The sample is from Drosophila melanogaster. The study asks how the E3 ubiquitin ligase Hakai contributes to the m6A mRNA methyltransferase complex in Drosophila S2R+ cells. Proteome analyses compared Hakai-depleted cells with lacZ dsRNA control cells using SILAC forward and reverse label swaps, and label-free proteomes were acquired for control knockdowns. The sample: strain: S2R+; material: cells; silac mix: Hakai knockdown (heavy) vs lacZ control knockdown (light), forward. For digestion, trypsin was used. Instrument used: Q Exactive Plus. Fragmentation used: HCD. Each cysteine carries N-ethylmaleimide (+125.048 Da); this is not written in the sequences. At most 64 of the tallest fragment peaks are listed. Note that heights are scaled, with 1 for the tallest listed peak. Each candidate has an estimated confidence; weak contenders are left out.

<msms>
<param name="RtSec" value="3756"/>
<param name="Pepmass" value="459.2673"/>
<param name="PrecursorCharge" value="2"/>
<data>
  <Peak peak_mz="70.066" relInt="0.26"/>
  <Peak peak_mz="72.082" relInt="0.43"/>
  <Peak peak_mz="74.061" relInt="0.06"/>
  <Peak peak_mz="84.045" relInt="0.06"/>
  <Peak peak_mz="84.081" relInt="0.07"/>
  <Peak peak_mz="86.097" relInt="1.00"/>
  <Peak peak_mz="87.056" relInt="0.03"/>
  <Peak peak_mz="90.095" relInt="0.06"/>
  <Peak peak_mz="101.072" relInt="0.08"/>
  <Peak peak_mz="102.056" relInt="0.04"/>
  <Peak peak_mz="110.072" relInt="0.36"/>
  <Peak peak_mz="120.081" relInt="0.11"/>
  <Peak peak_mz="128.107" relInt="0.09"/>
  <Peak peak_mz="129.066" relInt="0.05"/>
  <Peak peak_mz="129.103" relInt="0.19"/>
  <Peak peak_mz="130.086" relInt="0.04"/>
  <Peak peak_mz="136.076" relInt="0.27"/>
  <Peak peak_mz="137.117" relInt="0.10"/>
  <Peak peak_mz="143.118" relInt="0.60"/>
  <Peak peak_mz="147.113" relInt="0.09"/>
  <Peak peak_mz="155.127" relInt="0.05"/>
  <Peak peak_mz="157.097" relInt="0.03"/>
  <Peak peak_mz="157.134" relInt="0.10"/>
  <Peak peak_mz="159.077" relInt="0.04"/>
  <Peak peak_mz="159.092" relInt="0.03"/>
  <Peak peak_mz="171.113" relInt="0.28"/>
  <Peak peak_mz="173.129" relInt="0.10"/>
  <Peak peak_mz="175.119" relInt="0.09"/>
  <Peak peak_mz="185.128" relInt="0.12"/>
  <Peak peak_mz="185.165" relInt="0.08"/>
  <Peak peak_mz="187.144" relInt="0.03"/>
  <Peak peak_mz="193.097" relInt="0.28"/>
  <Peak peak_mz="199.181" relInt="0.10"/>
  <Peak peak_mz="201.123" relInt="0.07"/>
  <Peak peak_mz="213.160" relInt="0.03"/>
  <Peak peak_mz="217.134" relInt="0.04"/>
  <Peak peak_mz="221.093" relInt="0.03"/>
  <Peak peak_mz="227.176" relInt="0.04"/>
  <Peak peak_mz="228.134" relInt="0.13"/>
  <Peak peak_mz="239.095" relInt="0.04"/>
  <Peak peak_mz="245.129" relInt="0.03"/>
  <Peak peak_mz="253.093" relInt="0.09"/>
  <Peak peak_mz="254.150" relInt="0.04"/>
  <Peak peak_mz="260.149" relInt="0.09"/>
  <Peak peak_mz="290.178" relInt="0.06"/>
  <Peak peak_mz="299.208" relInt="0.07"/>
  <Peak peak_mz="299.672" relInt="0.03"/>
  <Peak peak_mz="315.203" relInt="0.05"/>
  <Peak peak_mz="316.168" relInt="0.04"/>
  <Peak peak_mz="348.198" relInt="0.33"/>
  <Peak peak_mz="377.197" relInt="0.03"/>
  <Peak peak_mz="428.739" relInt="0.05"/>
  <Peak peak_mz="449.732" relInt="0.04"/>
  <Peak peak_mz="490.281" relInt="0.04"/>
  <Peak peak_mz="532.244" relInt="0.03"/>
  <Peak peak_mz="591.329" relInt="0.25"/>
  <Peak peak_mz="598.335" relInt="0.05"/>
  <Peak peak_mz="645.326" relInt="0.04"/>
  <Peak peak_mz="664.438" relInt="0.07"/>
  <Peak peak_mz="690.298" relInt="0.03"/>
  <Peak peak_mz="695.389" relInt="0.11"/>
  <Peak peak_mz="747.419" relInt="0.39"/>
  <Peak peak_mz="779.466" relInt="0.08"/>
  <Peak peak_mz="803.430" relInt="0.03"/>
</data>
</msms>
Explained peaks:
- immonium V, 72.082
- immonium T, 74.061
- immonium L/I, 86.097
- int. VG-CO, 129.103
- a(2), 143.118
- int. VG, 157.097
- b(2), 171.113
- int. VT-CO, 173.129
- y(1), 175.119
- int. VT, 201.123
- b(3), 228.134
- int. LMA, 316.168
- y(3), 377.197
- y(4), 490.281
- y(5), 591.329
- y(7), 747.419
Best candidate: AVGVTLMAR
Conf.: 99%
Molecular formula: C39H72N12O11S
Calculated monoisotopic mass: 916.5164 Da
Mass error: +3.9 ppm
Backbone bonds with an ion: 6 of 8
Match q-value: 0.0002
Source protein: RE24176p (Dmel\CG2201, Q8IMF4)
Residues: 134-142
Species: Drosophila melanogaster
Stretches of unproven order: A1-V2, M7-A8